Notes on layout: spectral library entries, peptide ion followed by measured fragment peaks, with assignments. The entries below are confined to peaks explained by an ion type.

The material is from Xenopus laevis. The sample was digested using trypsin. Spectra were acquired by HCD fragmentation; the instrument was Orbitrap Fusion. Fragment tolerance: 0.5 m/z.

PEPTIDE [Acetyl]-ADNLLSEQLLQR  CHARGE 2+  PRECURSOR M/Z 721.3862
175.10	19	y1
229.04	16	b2
303.12	25	y2
315.20	11	a3
343.06	75	b3
416.17	17	y3
428.14	16	a4
456.15	53	b4
457.08	15	b4 iso1
529.28	14	y4
530.22	4	y4 iso1
569.25	10	b5
570.10	3	b5 iso1
656.26	5	b6
657.31	16	y5
658.30	6	y5 iso1
786.43	22	y6
787.37	7	y6 iso1
856.30	9	y7-NH3
857.36	4	y7-NH3 iso1
873.40	100	y7
874.40	58	y7 iso1
913.35	4	b8
969.56	7	y8-NH3
986.50	90	y8
987.46	52	y8 iso1
1026.50	4	b9
1027.41	2	b9 iso1
1099.65	10	y9
1100.59	6	y9 iso1
1311.59	2	y11-NH3
1312.52	1	y11-NH3 iso1
Estimated confidence: secure

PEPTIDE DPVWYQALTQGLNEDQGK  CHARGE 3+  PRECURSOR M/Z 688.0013
129.08	21	y1-H2O
136.10	19	immonium Y
147.03	10	y1
159.05	17	immonium W
185.16	15	a2
204.08	17	y2
213.09	18	b2
312.17	22	b3
315.20	13	y3-NH3
332.12	15	y3
395.25	15	b6++
447.23	20	y4
498.30	17	b4
537.92	10	b9++
559.16	7	y5-NH3
576.28	14	y5
661.30	21	b5
673.31	15	y6-NH3
690.24	32	y6
789.30	19	b6
803.36	11	y7
860.38	100	y8 or b7
970.45	12	y9-H2O
971.39	23	y9-NH3
972.35	16	y9-NH3 iso1
973.48	17	b8
974.53	8	b8 iso1
1056.53	4	b9-H2O
1089.52	13	y10
1090.49	10	y10 iso1
1259.69	4	b11
1273.54	3	y12
Estimated confidence: secure

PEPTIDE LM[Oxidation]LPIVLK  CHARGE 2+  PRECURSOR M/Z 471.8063
147.09	82	y1
233.11	34	a2
244.04	54	b2-NH3
260.15	59	y2
261.11	95	b2
359.21	48	y3
374.26	28	b3
453.27	17	b4-H2O
569.38	100	y5
570.29	48	y5 iso1
584.35	16	b5
682.42	78	y6
829.48	29	y7
Estimated confidence: secure

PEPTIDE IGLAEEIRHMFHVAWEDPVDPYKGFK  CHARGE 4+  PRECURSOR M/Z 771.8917
129.01	21	y1-H2O
136.09	16	immonium Y
171.13	20	b2
351.19	16	y3
370.15	30	y6++
461.13	6	y4-H2O
479.26	14	y4
525.82	31	y9++
679.38	31	b17+++
718.12	39	b12++
739.32	86	y6
740.34	44	y6 iso1
802.71	23	b14++
854.34	41	y7
855.30	24	y7 iso1
953.50	20	y8
1018.05	100	b17++
1050.40	20	y9
1165.51	12	y10
1173.64	14	b20++
1297.59	8	b11
1298.54	8	b11 iso1
1434.72	4	b12
1480.64	4	y12
Estimated confidence: secure